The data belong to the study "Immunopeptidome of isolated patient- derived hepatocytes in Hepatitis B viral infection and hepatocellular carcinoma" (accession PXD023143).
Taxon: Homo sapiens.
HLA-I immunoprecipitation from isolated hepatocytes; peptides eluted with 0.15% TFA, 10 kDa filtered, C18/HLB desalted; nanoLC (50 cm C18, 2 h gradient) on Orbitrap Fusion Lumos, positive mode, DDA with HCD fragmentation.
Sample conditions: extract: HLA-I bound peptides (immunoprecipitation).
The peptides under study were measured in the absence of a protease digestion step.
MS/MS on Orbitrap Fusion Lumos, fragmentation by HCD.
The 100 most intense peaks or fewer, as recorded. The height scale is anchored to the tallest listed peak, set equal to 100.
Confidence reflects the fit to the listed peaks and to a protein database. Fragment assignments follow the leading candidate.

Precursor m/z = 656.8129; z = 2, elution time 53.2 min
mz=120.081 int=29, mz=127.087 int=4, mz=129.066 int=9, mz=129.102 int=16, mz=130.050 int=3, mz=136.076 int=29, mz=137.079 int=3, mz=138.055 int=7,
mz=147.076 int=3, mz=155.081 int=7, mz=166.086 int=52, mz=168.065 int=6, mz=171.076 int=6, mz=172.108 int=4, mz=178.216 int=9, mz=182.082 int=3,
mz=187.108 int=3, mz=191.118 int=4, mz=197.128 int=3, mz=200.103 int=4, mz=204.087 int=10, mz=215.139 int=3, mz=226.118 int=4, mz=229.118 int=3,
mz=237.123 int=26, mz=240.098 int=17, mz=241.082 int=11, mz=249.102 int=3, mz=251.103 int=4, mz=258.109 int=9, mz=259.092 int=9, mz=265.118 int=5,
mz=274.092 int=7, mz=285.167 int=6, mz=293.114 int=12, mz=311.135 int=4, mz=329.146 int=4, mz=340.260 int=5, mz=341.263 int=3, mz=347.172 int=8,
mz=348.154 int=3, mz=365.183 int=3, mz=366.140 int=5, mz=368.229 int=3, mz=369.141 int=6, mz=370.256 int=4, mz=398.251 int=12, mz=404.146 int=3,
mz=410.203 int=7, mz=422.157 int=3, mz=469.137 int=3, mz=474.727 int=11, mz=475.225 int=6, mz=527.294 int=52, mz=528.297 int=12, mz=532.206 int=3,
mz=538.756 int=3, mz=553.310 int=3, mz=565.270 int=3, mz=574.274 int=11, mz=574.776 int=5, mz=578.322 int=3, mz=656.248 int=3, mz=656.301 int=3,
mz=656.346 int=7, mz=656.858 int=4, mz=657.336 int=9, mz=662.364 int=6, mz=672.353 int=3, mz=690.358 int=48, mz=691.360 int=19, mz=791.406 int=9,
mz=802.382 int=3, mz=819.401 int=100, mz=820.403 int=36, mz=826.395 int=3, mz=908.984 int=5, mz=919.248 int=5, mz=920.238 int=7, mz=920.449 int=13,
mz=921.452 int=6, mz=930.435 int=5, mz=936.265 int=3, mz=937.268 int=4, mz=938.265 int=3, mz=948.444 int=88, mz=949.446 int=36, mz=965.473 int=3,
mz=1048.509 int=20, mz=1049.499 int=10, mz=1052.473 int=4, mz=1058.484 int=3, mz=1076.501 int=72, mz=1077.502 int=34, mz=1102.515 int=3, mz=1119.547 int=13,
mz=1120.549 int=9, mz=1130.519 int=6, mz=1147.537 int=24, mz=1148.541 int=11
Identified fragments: y1+ +F = 166.086, y2+ +A = 237.123, y3+ +Q = 365.183, b2+ +RQ = 285.167, b3+ +L = 398.251, b4+ +E = 527.294, b5+ +Y = 690.358, b6+ +E = 819.401, b6++ = 410.203, b7+ +E = 948.444, b7++ = 474.727, b8+ +Q = 1076.501, b8++ = 538.756, b9+ +A = 1147.537, b9++ = 574.274, y3-H2O+ = 347.172, y3-NH3+ = 348.154, b5-H2O+ = 672.353, b6-NH3+ = 802.382, b7-H2O+ = 930.435, b8-H2O+ = 1058.484, b9-NH3+ = 1130.519, b9-H2O++ = 565.270, a3+ = 370.256, a5+ = 662.364, a6+ = 791.406, a7+ = 920.449, a8+ = 1048.509, a9+ = 1119.547, internal QA-CO = 172.108, internal QA = 200.103, internal EQ-H2O = 240.098, internal EE-H2O = 241.082, internal EQ = 258.109, internal EE = 259.092, internal EY-CO = 265.118, internal EY = 293.114, internal EQA-H2O = 311.135, internal EQA = 329.146, internal EYE-H2O = 404.146, internal EYE = 422.157, imm(F) = 120.081, imm(Y) = 136.076, imm(Y) iso1 = 137.079, b7++ iso1 = 475.225, b4+ iso1 = 528.297, b9++ iso1 = 574.776, b5+ iso1 = 691.360, b6+ iso1 = 820.403, a7+ iso1 = 921.452, b7+ iso1 = 949.446, b8+ iso1 = 1077.502, a9+ iso1 = 1120.549, b9+ iso1 = 1148.541
Peptide candidates:
1. RQLEYEEQAF, probability 0.99
PTMs: none
Chemical formula: C58H85N15O20
Theoretical neutral mass: 1311.6095 Da
Precursor error: +1.3 ppm